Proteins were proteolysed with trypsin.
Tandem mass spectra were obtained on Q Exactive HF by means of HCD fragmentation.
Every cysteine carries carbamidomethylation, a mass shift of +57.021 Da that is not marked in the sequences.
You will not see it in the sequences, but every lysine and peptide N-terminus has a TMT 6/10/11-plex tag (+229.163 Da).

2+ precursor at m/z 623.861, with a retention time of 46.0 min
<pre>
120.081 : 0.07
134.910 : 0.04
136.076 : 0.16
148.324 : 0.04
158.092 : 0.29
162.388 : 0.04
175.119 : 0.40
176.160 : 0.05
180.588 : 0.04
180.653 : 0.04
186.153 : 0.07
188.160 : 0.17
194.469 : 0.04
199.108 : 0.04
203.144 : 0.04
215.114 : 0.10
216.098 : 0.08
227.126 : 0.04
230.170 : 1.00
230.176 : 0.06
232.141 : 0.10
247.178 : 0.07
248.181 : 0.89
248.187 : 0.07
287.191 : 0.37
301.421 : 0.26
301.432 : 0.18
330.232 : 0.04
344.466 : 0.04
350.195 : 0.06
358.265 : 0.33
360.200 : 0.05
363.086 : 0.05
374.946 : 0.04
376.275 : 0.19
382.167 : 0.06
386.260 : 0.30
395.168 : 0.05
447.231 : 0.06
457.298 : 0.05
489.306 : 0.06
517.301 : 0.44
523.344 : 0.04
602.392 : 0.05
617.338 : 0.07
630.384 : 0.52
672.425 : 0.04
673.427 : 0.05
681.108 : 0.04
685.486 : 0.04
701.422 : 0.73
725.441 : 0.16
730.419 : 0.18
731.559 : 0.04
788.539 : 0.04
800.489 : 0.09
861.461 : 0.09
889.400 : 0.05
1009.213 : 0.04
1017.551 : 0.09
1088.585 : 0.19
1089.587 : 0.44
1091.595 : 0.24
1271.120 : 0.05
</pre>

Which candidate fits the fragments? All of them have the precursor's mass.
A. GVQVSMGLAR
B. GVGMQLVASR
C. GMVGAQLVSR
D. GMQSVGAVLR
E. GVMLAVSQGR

E, namely GVMLAVSQGR. Ion types: b and y; matched: 4 for A, 4 for B, 4 for C, 3 for D and 13 for E.

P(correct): 0.99
Ion assignments:
- y1, 175.12
- y2, 232.14
- y3, 360.20
- y4, 447.23
- y6, 617.34
- y7, 730.42
- y8, 861.46
- b1, 287.19
- b2, 386.26
- b3, 517.30
- b4, 630.38
- b5, 701.42
- b6, 800.49
- y1-NH3, 158.09
- y2-NH3, 215.11
- a2, 358.27
- a3, 489.31
- a4, 602.39
- a5, 673.43
- internal SQ, 216.10
- cleaved tag, 230.17